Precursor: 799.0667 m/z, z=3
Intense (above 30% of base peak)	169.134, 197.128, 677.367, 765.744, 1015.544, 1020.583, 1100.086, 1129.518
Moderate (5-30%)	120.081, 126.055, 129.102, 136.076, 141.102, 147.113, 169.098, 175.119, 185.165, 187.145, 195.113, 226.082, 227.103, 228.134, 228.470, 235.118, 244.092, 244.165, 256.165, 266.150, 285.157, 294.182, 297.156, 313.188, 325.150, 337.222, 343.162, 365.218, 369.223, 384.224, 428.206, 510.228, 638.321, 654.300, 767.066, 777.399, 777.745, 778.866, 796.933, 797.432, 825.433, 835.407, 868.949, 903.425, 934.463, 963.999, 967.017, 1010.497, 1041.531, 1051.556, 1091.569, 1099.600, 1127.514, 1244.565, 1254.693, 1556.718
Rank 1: ENVQGVVIPSKDPEPLEENCAK
Estimated confidence: fairly high, 90%
Mods: none; Chemical formula: C102H167N27O37S; Theoretical neutral mass: 2394.1737 Da; Share of listed intensity explained: 26%; Cleavages seen: 7 of 21; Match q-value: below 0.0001; Source protein: Protein phosphatase 1D (PPM1D, O15297); Position in protein: 459-480; Protein's organism: Homo sapiens; Stretches of unproven order: E1-N2, Q4-V7, P9-D12, P13-E14, P15-A21
What each peak is: y1 147.11, y8 903.43, y10 1129.52, y14 1556.72, y14++ 778.87, y15++ 835.41, b2 244.09, b3 343.16, y1-H2O 129.10, b2-H2O 226.08, b3-H2O 325.15, b5-H2O 510.23, internal GVV 256.17, internal VQG 285.16, internal PSK 313.19, internal VQGV 384.22

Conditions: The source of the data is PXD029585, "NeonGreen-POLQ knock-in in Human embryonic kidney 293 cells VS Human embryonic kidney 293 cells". Source organism: Homo sapiens. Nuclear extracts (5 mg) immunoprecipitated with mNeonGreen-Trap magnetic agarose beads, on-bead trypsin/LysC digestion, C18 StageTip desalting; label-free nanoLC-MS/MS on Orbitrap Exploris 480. Sample conditions: strain: HEK-293T; material: nuclear extract; extract: mNeonGreen-Trap immunoprecipitation. Proteolytic enzyme: trypsin. MS/MS on Orbitrap Exploris 480, fragmentation by HCD.